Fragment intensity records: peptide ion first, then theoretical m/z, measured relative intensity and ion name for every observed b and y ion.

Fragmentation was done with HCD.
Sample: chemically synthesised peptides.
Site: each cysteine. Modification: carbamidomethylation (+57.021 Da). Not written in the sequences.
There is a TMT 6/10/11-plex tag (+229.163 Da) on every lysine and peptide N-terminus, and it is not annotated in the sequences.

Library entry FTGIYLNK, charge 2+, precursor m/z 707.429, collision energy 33
376.2757: 100 "y1", 377.2386: 87 "b1", 478.2863: 49 "b2", 490.3187: 70 "y2", 535.3077: 42 "b3"
603.4027: 44 "y3", 648.3918: 90 "b4", 766.4661: 90 "y4", 811.4551: 46 "b5", 879.5501: 17 "y5"
924.5392: 30 "b6", 936.5716: 59 "y6", 1037.6193: 63 "y7"

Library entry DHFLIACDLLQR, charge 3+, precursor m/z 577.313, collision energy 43
175.1190: 17 "y1", 241.6317: 17 "b2^2+", 303.1775: 5 "y2", 315.1659: 23 "b3^2+", 345.1971: 24 "b1"
371.7079: 6 "b4^2+", 416.2616: 6 "y3", 428.2499: 1 "b5^2+", 482.2561: 100 "b2", 529.3456: 21 "y4"
629.3245: 29 "b3", 644.3726: 8 "y5", 742.4086: 9 "b4", 804.4033: 8 "y6", 875.4404: 14 "y7"
988.5244: 5 "y8", 1101.6085: 1 "y9"

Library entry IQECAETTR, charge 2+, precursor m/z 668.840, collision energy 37
175.1190: 99 "y1", 276.1666: 15 "y2", 343.2543: 73 "b1", 377.2143: 62 "y3", 471.3128: 37 "b2"
506.2569: 6 "y4", 577.2940: 15 "y5", 600.3555: 45 "b3", 737.3246: 44 "y6", 760.3861: 47 "b4"
831.4232: 55 "b5", 866.3672: 35 "y7", 960.4658: 91 "b6", 994.4258: 100 "y8", 1061.5134: 32 "b7"

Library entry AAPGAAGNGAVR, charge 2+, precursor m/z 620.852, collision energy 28
175.1190: 25 "y1", 301.2073: 37 "b1", 372.2444: 100 "b2", 470.7516: 5 "y11^2+", 573.3104: 3 "y6"
597.3558: 8 "b5", 644.3475: 4 "y7", 668.3929: 6 "b6", 725.4144: 3 "b7", 772.4060: 5 "y9"
839.4573: 4 "b8", 869.4588: 90 "y10", 940.4959: 25 "y11", 967.5159: 10 "b10", 1066.5842: 14 "b11"

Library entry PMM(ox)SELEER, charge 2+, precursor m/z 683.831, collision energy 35
175.1190: 99 "y1", 304.1616: 100 "y2", 433.2041: 5 "y3", 458.2635: 20 "b2", 546.2882: 25 "y4"
605.2988: 5 "b3", 692.3309: 4 "b4", 762.3629: 13 "y6", 821.3735: 12 "b5", 934.4575: 7 "b6"
1063.5001: 7 "b7", 1192.5427: 4 "b8"

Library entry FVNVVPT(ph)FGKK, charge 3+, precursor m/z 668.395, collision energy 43
367.2704: 2 "y2^2+", 376.2757: 26 "y1", 377.2386: 56 "b1", 395.7812: 7 "y3^2+", 469.3154: 17 "y4^2+"
476.3070: 34 "b2", 590.3500: 100 "b3", 689.4184: 63 "b4", 733.5336: 2 "y2", 788.4868: 29 "b5"
790.5551: 9 "y3", 885.5396: 1 "b6", 937.6235: 7 "y4"

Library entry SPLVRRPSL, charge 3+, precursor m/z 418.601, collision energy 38
132.1019: 7 "y1", 219.1339: 3 "y2", 316.1867: 8 "y3", 317.2022: 100 "b1", 364.2323: 2 "y6^2+"
391.7579: 7 "b5^2+", 414.2550: 6 "b2", 469.3007: 12 "y8^2+", 469.8085: 9 "b6^2+", 472.2878: 8 "y4"
518.3349: 1 "b7^2+", 527.3391: 44 "b3", 626.4075: 4 "b4", 628.3889: 1 "y5"

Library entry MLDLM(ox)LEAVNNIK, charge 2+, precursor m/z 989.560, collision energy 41
361.2107: 39 "b1", 376.2757: 45 "y1", 474.2948: 17 "b2", 489.3598: 15 "y2", 589.3217: 100 "b3"
603.4027: 13 "y3", 702.4058: 30 "b4", 717.4457: 19 "y4", 816.5141: 7 "y5", 849.4412: 8 "b5"
887.5512: 8 "y6", 962.5252: 2 "b6", 1016.5938: 5 "y7", 1091.5679: 3 "b7", 1129.6779: 4 "y8"
1162.6050: 2 "b8"

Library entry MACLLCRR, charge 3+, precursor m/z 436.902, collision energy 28
166.1137: 9 "y2^2+", 175.1190: 65 "y1", 246.1290: 9 "y3^2+", 302.6710: 9 "y4^2+", 359.2130: 10 "y5^2+"
361.2107: 15 "b1", 432.2478: 53 "b2", 474.7469: 21 "y7^2+", 491.2507: 16 "y3", 567.7928: 46 "b7^2+"
592.2784: 100 "b3", 604.3348: 8 "y4", 705.3625: 46 "b4", 818.4466: 7 "b5"

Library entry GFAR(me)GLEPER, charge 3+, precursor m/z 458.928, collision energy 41
175.1190: 100 "y1", 201.1108: 1 "y3^2+", 287.1917: 15 "b1", 304.1616: 6 "y2", 338.2106: 7 "b4^2+"
366.7213: 9 "b5^2+", 401.2143: 64 "y3", 423.2634: 16 "b6^2+", 434.2601: 33 "b2", 471.2618: 2 "y8^2+"
487.7847: 23 "b7^2+", 505.2972: 18 "b3", 530.2569: 10 "y4", 536.3110: 3 "b8^2+", 600.8323: 5 "b9^2+"
643.3409: 7 "y5", 700.3624: 33 "y6"

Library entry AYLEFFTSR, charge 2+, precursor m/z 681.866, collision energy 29
175.1190: 43 "y1", 262.1510: 4 "y2", 301.2073: 48 "b1", 363.1987: 4 "y3", 464.2707: 27 "b2"
510.2671: 4 "y4", 577.3547: 20 "b3", 657.3355: 67 "y5", 706.3973: 100 "b4", 786.3781: 20 "y6"
853.4657: 61 "b5", 899.4622: 27 "y7", 1000.5341: 49 "b6", 1062.5255: 58 "y8", 1101.5818: 35 "b7"
1188.6139: 14 "b8"